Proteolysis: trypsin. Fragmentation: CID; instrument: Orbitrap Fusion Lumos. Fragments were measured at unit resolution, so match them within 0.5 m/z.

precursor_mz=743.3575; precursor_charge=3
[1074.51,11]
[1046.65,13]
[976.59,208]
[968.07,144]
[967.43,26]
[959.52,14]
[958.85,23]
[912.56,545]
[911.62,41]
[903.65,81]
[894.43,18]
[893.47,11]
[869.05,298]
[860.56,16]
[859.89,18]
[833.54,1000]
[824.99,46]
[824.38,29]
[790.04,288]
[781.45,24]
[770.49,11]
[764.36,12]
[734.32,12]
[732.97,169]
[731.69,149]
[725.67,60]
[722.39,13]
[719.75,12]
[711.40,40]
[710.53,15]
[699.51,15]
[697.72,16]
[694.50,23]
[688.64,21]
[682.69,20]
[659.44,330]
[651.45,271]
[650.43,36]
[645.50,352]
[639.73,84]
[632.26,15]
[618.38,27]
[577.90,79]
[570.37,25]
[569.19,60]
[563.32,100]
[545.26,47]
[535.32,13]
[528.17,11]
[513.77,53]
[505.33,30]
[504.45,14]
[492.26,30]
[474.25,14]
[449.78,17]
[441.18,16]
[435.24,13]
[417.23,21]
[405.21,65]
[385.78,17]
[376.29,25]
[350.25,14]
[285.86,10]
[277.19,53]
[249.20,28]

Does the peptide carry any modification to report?
Yes. What should be reported: a TMT 6/10/11-plex tag on K17.

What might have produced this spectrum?
1. FEQSASNFYQQQAEGHK(tmt) [99%]

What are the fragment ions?
a2 249.20 | b2 277.19 | y1 376.29 | b3 405.21 | b4 492.26 | b5-H2O 545.26 | b5 563.32 | y8^2 577.90 | y15-H2O^3 645.50 | b6 650.43 | y9^2 659.44 | y10^2 732.97 | y11^2 790.04 | y12^2 833.54 | y13^2 869.05 | y14-H2O^2 903.65 | b8 911.62 | y14^2 912.56 | y15^2 976.59

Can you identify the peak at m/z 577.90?
m/z 577.90 corresponds to y8^2, i.e. the last 8 residues (QQQAEGHK), charge 2+.

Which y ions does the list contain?
y1, y8, y9, y10, y11, y12, y13, y14 and y15.

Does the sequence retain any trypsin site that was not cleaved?
None.

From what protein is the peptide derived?
Bridging integrator 2 (BIN2, Q9UBW5), residues 43 to 59.